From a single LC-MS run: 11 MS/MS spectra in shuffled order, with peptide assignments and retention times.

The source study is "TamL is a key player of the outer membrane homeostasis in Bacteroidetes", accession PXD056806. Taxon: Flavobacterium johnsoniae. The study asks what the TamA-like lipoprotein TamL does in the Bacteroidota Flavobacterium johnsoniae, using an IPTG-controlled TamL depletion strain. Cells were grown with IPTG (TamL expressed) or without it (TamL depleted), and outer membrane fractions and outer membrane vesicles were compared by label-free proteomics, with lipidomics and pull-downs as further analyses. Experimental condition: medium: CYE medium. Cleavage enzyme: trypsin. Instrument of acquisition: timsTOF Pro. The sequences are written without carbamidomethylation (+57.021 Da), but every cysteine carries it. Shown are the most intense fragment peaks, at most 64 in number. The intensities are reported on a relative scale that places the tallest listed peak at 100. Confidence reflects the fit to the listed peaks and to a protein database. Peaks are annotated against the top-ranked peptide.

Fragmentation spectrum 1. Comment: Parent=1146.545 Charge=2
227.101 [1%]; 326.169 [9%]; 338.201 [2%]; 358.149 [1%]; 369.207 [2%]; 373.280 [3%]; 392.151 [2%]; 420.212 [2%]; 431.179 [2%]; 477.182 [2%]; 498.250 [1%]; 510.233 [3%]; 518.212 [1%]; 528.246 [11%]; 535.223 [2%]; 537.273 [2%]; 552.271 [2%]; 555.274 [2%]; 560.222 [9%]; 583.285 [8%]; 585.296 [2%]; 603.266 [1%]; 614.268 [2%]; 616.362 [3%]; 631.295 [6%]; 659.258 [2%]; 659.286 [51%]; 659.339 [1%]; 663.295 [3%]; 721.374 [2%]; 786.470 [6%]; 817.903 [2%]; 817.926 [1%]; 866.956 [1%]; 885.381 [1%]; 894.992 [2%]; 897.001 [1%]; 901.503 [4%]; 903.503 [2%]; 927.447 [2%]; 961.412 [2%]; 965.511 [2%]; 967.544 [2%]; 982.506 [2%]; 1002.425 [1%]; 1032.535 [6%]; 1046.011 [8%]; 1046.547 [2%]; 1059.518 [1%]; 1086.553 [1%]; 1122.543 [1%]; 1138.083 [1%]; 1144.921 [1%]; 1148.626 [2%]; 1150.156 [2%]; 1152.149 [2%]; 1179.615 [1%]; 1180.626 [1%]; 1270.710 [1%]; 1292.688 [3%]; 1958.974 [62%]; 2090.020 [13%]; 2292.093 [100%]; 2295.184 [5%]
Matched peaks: 227.10 internal-PE; 326.17 internal-PEV; 373.28 y3; 431.18 b4; 560.22 b5; 616.36 y5; 631.30 a6; 659.29 b6; 786.47 y7; 866.96 y15²⁺; 885.38 b8; 901.50 y8; 1032.54 y9; 1179.62 y10; 1180.63 y10 isotope; 1292.69 y11; 1958.97 y17; 2090.02 y18; 2292.09 precursor
Top hit: MAMPEVPEDIFMDGLNELLK
Conf.: 99%
Retention time: 85.5 min

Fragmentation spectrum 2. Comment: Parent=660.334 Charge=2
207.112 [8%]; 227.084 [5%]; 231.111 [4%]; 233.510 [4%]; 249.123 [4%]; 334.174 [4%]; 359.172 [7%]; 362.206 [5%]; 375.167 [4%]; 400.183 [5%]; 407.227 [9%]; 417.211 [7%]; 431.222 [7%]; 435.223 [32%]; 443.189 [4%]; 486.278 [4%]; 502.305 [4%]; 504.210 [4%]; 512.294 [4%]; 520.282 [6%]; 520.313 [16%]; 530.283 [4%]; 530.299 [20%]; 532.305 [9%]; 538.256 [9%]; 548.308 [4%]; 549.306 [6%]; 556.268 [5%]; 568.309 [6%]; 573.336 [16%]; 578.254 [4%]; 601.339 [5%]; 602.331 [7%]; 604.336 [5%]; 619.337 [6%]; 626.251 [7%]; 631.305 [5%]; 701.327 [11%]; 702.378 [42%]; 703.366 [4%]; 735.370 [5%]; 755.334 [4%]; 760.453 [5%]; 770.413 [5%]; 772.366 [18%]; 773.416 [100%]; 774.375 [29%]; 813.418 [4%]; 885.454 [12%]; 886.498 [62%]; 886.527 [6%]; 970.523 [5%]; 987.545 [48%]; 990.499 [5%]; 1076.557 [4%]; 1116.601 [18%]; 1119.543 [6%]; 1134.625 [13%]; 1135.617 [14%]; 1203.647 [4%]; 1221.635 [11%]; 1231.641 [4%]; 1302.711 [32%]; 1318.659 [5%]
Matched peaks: 407.23 a4; 417.21 b4-H2O; 435.22 b4; 520.31 a5; 530.30 b5-H2O; 538.26 y4; 548.31 b5; 601.34 b6-H2O; 619.34 b6; 701.33 y5; 755.33 y6-NH3; 772.37 y6; 885.45 y7; 1119.54 y9
Top hit: LSSFIAYYNNK
Conf.: 99%
Further peaks fit a co-eluting peptide: VSFTIAENQIAK (2+), giving 334.17 b3; 573.34 y5; 702.38 y6; 773.42 y7; 886.50 y8; 987.55 y9
Retention time: 56.0 min

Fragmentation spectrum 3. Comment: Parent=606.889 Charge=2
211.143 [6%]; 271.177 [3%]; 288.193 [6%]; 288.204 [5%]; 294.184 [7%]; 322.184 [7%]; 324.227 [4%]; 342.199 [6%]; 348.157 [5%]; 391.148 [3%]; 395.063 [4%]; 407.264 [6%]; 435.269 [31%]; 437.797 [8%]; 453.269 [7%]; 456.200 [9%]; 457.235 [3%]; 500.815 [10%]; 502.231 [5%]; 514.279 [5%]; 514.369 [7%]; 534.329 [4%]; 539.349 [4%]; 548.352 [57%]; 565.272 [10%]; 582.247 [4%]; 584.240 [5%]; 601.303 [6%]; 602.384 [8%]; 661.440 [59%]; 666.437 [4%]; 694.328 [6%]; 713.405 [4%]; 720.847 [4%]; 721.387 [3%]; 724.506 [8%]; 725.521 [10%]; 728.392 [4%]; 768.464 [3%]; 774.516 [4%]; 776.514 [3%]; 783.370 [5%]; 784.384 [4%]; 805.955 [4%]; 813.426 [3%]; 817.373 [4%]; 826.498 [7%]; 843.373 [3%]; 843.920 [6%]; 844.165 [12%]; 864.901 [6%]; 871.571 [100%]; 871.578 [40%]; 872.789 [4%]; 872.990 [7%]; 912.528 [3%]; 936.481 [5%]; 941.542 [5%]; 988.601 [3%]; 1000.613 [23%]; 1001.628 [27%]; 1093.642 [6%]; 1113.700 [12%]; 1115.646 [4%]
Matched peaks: 271.18 y2-NH3; 288.20 y2; 324.23 internal-PLI; 342.20 b3; 435.27 y3; 453.27 internal-LEPL; 500.82 y8²⁺; 534.33 b5-H2O; 548.35 y4; 661.44 y5; 774.52 y6; 871.58 y7; 1000.61 y8; 1113.70 y9
Top hit: VLEPLIIFIR
Conf.: 99%
Retention time: 82.2 min

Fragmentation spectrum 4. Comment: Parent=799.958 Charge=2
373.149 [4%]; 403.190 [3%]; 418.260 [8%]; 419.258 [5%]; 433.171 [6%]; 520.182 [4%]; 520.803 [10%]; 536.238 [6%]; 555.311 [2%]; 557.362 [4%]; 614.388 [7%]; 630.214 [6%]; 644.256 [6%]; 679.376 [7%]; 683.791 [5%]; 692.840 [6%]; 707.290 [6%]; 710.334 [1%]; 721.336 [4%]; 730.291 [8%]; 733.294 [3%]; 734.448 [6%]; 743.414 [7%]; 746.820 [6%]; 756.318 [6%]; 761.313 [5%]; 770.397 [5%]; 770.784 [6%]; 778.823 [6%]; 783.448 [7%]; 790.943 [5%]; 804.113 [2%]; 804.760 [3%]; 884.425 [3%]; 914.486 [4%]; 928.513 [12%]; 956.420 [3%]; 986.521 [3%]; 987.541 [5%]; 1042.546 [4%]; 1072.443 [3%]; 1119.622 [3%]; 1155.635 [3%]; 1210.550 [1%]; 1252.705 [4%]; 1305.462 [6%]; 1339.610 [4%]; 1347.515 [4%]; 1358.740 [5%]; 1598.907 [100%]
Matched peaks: 418.26 y4; 557.36 b5; 614.39 y6; 679.38 y13²⁺; 743.41 y14²⁺; 790.94 precursor-H2O²⁺; 914.49 b8; 928.51 y9; 1042.55 y10; 1155.64 y11; 1252.71 b12; 1598.91 precursor
Top hit: IKTTLNQDAPVAISK
Conf.: 99%
Retention time: 38.0 min

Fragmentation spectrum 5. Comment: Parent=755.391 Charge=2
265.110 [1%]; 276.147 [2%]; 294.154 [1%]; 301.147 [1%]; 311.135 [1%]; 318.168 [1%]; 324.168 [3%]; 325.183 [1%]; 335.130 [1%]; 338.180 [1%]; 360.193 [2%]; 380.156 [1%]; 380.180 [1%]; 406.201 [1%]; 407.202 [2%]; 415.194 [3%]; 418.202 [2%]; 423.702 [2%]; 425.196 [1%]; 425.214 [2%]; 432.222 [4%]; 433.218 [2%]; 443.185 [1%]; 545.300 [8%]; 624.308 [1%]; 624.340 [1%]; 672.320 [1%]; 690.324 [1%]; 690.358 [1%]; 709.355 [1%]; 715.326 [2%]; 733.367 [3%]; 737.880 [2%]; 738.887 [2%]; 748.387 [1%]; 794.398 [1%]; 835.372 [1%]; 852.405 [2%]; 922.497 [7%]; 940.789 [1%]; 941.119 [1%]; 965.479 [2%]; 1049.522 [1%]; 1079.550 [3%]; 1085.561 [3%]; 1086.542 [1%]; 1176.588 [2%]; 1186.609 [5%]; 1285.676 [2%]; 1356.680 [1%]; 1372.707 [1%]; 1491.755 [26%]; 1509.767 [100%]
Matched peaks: 301.15 y3-NH3; 324.17 b3; 407.20 b4-H2O; 415.19 y4-NH3; 425.21 b4; 432.22 y4; 545.30 y5; 922.50 y8; 965.48 b8; 1085.56 y9; 1186.61 y10; 1285.68 y11; 1372.71 y12; 1509.77 precursor
Top hit: HSVTYTYLINNGK
Conf.: 99%
Retention time: 41.3 min

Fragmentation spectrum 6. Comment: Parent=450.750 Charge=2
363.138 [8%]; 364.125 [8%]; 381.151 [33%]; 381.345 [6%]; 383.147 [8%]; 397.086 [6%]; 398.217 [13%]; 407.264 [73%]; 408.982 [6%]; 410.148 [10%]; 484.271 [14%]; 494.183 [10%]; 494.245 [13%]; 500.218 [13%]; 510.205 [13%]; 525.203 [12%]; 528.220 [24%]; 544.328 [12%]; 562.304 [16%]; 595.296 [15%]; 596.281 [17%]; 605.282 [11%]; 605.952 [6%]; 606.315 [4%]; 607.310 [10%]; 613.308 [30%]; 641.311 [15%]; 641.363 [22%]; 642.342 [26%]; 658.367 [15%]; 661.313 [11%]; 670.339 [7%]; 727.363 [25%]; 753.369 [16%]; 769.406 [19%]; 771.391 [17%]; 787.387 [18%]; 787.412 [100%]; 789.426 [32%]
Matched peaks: 407.26 y3; 494.25 b4; 528.22 internal-ENHF; 544.33 y4; 641.31 b5; 658.37 y5; 769.41 y6-H2O; 787.41 y6
Top hit: IENHFLK
Conf.: 98%
Retention time: 19.8 min

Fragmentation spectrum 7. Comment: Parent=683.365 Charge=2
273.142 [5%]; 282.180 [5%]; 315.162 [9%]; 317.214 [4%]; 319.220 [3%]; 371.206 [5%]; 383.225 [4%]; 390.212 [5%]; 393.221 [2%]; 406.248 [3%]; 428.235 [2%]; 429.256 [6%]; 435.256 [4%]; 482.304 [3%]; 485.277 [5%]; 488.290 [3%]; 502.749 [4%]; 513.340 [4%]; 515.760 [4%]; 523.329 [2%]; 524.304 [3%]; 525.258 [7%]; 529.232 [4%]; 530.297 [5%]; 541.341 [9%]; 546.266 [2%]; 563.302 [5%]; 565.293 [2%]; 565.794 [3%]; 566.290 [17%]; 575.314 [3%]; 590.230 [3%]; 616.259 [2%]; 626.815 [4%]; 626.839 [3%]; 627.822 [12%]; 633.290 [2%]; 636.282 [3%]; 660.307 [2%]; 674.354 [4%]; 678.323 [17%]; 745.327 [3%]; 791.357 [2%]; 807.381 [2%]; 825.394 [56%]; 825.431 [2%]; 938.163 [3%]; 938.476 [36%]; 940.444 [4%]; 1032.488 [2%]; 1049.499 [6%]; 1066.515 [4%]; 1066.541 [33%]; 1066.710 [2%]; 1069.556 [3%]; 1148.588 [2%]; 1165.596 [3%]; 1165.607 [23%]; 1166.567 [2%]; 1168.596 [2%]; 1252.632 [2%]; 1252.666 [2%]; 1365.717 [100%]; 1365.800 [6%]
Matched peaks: 282.18 b3-H2O; 488.29 internal-VQLF; 513.34 a5; 523.33 b5-H2O; 524.30 b5-NH3; 525.26 y8-NH3²⁺; 541.34 b5; 546.27 y4-NH3; 563.30 y4; 626.82 y10²⁺; 660.31 y5-H2O; 674.35 precursor-H2O²⁺; 678.32 y5; 807.38 y6-H2O; 825.39 y6; 938.48 y7; 1049.50 y8-NH3; 1066.54 y8; 1148.59 y9-NH3; 1165.61 y9; 1252.63 y10; 1365.72 precursor
Top hit: LSVQLFDEMKR
Conf.: 99%
Retention time: 61.3 min

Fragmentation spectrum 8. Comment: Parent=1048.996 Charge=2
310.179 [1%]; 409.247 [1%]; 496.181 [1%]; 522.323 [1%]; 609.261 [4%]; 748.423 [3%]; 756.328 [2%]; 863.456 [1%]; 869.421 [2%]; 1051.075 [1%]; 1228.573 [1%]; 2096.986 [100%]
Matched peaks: 310.18 y2; 409.25 y3; 496.18 b4; 522.32 y4; 609.26 b5; 748.42 y6; 756.33 b6; 863.46 y7; 869.42 b7; 1228.57 y10; 2096.99 precursor
Top hit: NDEHLFLYSDDPELVYK
Conf.: 99%
Retention time: 69.2 min

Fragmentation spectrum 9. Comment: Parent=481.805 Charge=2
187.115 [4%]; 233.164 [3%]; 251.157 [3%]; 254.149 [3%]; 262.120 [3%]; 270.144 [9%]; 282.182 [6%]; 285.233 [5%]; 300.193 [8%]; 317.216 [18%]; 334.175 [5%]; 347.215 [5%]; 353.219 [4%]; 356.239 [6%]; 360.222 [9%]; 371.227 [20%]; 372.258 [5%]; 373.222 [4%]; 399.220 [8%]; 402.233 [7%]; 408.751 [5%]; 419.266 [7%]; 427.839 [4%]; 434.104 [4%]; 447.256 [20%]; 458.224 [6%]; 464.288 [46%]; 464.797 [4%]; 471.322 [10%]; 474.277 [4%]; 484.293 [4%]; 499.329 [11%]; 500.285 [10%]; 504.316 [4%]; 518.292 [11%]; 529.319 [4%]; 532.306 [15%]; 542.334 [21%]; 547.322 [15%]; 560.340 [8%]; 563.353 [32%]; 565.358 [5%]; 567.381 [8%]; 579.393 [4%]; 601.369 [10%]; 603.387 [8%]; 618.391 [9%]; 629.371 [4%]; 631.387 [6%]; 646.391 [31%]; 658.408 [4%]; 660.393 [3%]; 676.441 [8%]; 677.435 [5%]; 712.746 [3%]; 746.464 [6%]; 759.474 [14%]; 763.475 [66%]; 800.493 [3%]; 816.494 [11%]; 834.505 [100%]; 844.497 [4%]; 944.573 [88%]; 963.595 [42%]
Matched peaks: 270.14 b3-NH3; 282.18 y5²⁺; 300.19 y3-NH3; 317.22 y3; 371.23 internal-ASIV; 408.75 b8²⁺; 447.26 y4-NH3; 464.29 y4; 499.33 b5; 563.35 y5; 618.39 a6; 629.37 b6-NH3; 646.39 b6; 676.44 y6; 759.47 b7; 763.48 y7; 816.49 b8; 834.51 y8
Top hit: KASIVFIGK
Conf.: 99%
Retention time: 37.1 min

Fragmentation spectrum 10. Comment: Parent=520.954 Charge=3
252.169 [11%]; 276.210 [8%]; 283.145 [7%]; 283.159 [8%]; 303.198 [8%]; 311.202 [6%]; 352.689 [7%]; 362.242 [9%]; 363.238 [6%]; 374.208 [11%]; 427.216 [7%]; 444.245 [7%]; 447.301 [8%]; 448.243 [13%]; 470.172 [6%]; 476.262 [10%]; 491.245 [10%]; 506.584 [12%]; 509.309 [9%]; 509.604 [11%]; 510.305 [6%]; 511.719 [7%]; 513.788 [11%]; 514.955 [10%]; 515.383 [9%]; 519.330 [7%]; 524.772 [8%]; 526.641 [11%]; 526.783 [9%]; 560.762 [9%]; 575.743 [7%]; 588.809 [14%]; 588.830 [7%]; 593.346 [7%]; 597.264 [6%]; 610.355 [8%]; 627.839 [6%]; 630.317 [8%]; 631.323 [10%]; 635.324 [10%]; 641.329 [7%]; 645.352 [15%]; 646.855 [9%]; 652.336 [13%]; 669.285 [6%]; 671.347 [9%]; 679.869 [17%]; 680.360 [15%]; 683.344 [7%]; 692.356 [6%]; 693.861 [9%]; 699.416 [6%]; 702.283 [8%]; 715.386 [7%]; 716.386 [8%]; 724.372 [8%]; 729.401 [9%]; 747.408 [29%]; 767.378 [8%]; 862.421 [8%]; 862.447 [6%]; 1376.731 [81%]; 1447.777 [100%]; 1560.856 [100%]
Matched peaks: 362.24 y3; 374.21 y6²⁺; 476.26 b8²⁺; 509.31 y4; 514.96 precursor-H2O³⁺; 524.77 y8²⁺; 526.78 b9²⁺; 588.81 y9²⁺; 610.36 y5; 635.32 b11-NH3²⁺; 645.35 y10²⁺; 679.87 y11-H2O²⁺; 680.36 y11-NH3²⁺; 699.42 b6; 715.39 y12-H2O²⁺; 729.40 y6-H2O; 747.41 y6; 862.45 y7; 1376.73 y11; 1447.78 y12; 1560.86 precursor
Top hit: LASLKWDHTFSKK
Conf.: 99%
Retention time: 35.4 min

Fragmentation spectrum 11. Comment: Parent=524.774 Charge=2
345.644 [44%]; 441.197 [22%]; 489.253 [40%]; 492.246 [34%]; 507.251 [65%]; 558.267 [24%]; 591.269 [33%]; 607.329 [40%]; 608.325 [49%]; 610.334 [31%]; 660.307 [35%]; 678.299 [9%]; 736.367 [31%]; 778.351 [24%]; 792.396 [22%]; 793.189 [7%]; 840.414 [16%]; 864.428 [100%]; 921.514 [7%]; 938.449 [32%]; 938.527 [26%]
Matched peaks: 489.25 y8²⁺; 607.33 y5; 660.31 b6; 736.37 y6; 864.43 y7
Top hit: ALQESMITR
Conf.: 99%
Retention time: 29.7 min